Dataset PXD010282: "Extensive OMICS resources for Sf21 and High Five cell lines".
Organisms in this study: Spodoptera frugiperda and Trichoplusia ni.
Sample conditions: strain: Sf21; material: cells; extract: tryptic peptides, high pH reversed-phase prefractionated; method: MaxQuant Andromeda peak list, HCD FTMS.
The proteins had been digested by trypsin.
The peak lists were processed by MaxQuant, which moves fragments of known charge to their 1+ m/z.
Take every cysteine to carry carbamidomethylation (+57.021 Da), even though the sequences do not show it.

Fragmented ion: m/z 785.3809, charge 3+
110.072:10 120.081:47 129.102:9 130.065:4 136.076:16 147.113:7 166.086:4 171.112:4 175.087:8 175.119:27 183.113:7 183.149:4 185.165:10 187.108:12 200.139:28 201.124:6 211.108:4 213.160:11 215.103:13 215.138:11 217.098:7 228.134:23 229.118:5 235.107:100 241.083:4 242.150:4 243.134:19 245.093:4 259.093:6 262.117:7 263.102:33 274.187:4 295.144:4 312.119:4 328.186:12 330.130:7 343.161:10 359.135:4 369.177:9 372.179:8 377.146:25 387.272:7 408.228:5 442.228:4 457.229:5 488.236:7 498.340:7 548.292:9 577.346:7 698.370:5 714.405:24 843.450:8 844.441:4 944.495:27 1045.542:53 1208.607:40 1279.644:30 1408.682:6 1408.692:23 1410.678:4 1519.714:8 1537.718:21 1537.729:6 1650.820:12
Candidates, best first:
1. DFNLDVLEEAYTTEHW(+3.99)LVR | probable, 90%
Molecular formula: C106H156N26O35; Precursor mass error: -0.8 ppm; Matched intensity: 82%; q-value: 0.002; Neutral mass: 2353.121 Da
Interpreted peaks:
mz,ion
175.119,y1
274.187,y2
387.272,y3
577.346,y4
714.405,y5
843.450,y6
944.495,y7
1045.542,y8
1208.607,y9
1279.644,y10
1408.682,y11
1537.729,y12
1650.820,y13
263.102,b2
377.146,b3
1519.714,y12-H2O
245.093,b2-H2O
359.135,b3-H2O
235.107,a2
185.165,int. VL-CO
187.108,int. DV-CO
200.139,int. NL-CO
201.124,int. LD-CO
213.160,int. VL
215.103,int. DV
215.138,int. LE-CO
228.134,int. NL
229.118,int. LD
241.083,int. EE-H2O
243.134,int. LE
259.093,int. EE
262.117,int. FN
312.119,int. EEA-H2O
328.186,int. LDV
330.130,int. EEA
343.161,int. NLD
372.179,int. LEE
442.228,int. NLDV
457.229,int. DVLE
110.072,imm(H)
120.081,imm(F)
136.076,imm(Y)